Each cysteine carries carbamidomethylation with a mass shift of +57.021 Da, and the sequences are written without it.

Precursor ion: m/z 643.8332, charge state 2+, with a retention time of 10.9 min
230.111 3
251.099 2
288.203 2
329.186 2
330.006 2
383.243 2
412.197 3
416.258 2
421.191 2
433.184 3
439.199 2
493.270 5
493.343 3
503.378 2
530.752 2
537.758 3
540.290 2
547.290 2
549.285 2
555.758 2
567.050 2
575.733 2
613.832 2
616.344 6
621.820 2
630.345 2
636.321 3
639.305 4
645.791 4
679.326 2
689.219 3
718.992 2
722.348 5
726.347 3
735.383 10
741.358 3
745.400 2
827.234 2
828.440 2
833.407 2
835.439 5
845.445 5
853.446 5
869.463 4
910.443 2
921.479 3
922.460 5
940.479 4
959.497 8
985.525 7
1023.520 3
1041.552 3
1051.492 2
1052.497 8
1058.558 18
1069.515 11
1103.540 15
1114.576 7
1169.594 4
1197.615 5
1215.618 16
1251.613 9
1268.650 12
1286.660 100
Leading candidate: ATEHLSTLSEKA
Probability: 0.99
Modifications: none; Theoretical neutral mass: 1285.6514 Da; Explained intensity: 55%; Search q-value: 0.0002; Organism: Homo sapiens; Termini: one end was not made by the enzyme
Ion assignments:
230.111 3 unknown
251.099 2 unknown
288.203 2 unknown
329.186 2 y3-H2O
330.006 2 unknown
383.243 2 unknown
412.197 3 unknown
416.258 2 unknown
421.191 2 b4-H2O
433.184 3 unknown
439.199 2 b4
493.270 5 y9(2+)
493.343 3 unknown
503.378 2 unknown
530.752 2 unknown
537.758 3 unknown
540.290 2 unknown
547.290 2 unknown
549.285 2 y10-NH3(2+)
555.758 2 unknown
567.050 2 unknown
575.733 2 unknown
613.832 2 unknown
616.344 6 unknown
621.820 2 unknown
630.345 2 y6-H2O
636.321 3 unknown
639.305 4 b6
645.791 4 unknown
679.326 2 unknown
689.219 3 unknown
718.992 2 unknown
722.348 5 b7-H2O
726.347 3 unknown
735.383 10 y7
741.358 3 unknown
745.400 2 unknown
827.234 2 unknown
828.440 2 unknown
833.407 2 unknown
835.439 5 b8-H2O
845.445 5 unknown
853.446 5 b8
869.463 4 unknown
910.443 2 unknown
921.479 3 unknown
922.460 5 b9-H2O
940.479 4 b9
959.497 8 unknown
985.525 7 y9
1023.520 3 unknown
1041.552 3 unknown
1051.492 2 b10-H2O
1052.497 8 unknown
1058.558 18 unknown
1069.515 11 b10
1103.540 15 unknown
1114.576 7 y10
1169.594 4 unknown
1197.615 5 b11
1215.618 16 y11
1251.613 9 unknown
1268.650 12 unknown
1286.660 100 p

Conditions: Material from Homo sapiens was analysed. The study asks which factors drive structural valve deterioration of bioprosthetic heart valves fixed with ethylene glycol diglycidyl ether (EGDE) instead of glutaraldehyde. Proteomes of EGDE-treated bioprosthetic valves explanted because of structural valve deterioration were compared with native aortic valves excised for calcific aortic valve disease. Proteins were proteolysed with trypsin. Acquired on maXis.